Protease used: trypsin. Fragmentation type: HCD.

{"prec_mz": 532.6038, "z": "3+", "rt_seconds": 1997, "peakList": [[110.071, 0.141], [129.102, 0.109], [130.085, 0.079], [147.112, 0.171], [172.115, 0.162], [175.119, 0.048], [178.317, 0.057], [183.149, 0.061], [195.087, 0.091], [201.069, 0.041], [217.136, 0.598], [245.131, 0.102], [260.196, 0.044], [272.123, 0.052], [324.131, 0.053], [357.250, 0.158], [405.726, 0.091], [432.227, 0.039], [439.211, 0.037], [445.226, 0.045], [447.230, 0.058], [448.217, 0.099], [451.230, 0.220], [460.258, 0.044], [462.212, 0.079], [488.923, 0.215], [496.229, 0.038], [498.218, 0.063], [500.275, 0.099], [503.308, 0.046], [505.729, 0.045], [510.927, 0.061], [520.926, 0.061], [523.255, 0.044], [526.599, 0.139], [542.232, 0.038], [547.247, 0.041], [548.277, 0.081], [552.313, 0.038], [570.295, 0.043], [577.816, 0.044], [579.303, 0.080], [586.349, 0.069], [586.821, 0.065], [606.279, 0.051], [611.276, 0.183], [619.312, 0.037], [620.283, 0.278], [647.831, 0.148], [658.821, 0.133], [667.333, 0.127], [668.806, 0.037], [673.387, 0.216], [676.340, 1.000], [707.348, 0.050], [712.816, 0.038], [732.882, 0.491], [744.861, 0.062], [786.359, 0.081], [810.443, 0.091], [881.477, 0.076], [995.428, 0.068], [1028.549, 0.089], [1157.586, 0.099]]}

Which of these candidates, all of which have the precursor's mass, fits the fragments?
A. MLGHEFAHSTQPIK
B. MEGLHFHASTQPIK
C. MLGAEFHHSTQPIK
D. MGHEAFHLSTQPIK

The answer is A. In terms of matched b and y ions, the counts are 21 for A, 12 for B, 16 for C and 10 for D.

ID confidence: secure
Fragment annotation: 110.07 immonium H; 129.10 y1-18; 130.09 y1-17; 147.11 y1; 195.09 internal GH; 217.14 a2; 245.13 b2; 260.20 y2; 324.13 internal GHE; 357.25 y3; 405.73 y7^2; 439.21 b4; 451.23 y12^3; 462.21 b8^2; 488.92 y13^3; 505.73 b9^2; 526.60 precursor-18^3; 547.25 b10-18^2; 570.30 y10-18^2; 579.30 y10^2; 586.35 y5; 611.28 b11-18^2; 620.28 b11^2; 647.83 y11^2; 667.33 y12-18^2; 668.81 b12^2; 673.39 y6; 676.34 y12^2; 732.88 y13^2; 786.36 b7; 810.44 y7; 881.48 y8; 1028.55 y9; 1157.59 y10